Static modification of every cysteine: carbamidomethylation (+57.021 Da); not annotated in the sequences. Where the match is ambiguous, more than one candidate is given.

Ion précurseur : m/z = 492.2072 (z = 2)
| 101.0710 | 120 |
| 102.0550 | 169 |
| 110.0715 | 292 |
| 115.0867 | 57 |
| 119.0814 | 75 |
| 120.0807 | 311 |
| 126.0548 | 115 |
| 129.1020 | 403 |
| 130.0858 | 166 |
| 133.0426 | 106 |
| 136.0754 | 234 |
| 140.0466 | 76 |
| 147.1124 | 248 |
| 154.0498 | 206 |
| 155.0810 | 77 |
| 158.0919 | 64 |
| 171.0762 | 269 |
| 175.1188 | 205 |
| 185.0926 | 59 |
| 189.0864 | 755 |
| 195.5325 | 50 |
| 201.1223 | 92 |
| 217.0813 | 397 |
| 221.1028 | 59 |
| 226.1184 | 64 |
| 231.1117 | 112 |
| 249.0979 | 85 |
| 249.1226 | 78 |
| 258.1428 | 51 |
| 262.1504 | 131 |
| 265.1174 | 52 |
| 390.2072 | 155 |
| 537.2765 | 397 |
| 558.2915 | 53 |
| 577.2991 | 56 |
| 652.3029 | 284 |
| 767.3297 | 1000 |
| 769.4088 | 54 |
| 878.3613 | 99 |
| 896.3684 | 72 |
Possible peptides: {"SEDDFQSR": "99%"}
Modified residues: none
Chemical formula: C39H58N12O18
Calculated monoisotopic mass: 982.3992 Da
Error: +0.7 ppm
Explained intensity: 57%
Backbone bonds with an ion: 7 of 7
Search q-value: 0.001
Protein match: Thioredoxin, mitochondrial-like (LOC116295391, A0A6P8HUS7)
Position in protein: 39-46
Stretches of unproven order: none
Labelled peaks: 101.0710 [imm(Q)], 102.0550 [imm(E)], 120.0807 [imm(F)], 158.0919 [y1-NH3], 175.1188 [y1], 189.0864 [a2], 217.0813 [b2], 262.1504 [y2], 390.2072 [y3], 537.2765 [y4], 652.3029 [y5], 767.3297 [y6], 878.3613 [y7-H2O], 896.3684 [y7]

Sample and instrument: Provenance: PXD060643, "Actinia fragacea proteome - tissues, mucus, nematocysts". The biological material was derived from Actinia fragacea. The sample: extract: SDT buffer protein extract, trypsin digest. The peptides come from proteins digested with trypsin. Instrument: Q Exactive HF.